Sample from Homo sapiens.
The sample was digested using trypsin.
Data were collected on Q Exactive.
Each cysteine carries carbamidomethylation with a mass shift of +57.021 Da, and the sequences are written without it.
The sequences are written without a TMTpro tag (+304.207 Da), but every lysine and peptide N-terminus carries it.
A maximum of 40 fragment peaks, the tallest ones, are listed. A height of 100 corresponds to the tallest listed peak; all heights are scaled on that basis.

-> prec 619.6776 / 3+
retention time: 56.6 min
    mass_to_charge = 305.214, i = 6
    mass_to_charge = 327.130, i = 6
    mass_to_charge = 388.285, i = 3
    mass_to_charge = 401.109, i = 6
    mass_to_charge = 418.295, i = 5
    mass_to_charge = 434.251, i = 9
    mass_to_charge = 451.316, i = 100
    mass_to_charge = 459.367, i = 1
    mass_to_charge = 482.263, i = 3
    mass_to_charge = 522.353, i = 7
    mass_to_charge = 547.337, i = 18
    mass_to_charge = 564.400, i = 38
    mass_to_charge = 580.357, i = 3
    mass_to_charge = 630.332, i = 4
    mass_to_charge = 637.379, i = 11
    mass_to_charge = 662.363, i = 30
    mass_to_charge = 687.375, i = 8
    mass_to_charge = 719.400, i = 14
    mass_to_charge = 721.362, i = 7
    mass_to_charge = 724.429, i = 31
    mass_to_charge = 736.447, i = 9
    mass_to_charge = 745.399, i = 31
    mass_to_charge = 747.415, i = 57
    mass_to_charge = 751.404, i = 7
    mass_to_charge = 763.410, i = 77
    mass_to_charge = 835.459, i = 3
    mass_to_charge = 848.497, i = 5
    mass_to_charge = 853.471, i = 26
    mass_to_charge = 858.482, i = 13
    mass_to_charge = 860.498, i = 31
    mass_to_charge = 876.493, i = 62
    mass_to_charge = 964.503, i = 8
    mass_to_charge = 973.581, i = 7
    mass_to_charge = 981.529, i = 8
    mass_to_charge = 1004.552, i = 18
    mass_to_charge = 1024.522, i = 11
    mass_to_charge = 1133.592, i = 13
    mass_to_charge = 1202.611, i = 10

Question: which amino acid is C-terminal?
K = lysine.

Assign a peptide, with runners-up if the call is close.
ELDTIQECIK
How sure: high

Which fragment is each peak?
451.316 y1; 564.400 y2; 724.429 y3; 853.471 y4; 981.529 y5; 434.251 b1; 547.337 b2; 662.363 b3; 763.410 b4; 876.493 b5; 1004.552 b6; 1133.592 b7; 835.459 y4-H2O; 964.503 y5-NH3; 482.263 y5-H2O²⁺; 745.399 b4-H2O; 858.482 b5-H2O; 848.497 a5; 305.214 tag ion

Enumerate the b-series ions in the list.
b1, b2, b3, b4, b5, b6 and b7.

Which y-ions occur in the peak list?
y1, y2, y3, y4 and y5.

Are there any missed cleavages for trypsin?
Missed sites: 0.

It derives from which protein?
Uveal autoantigen with coiled-coil domains and ankyrin repeats (UACA, Q9BZF9), residues 973 to 982.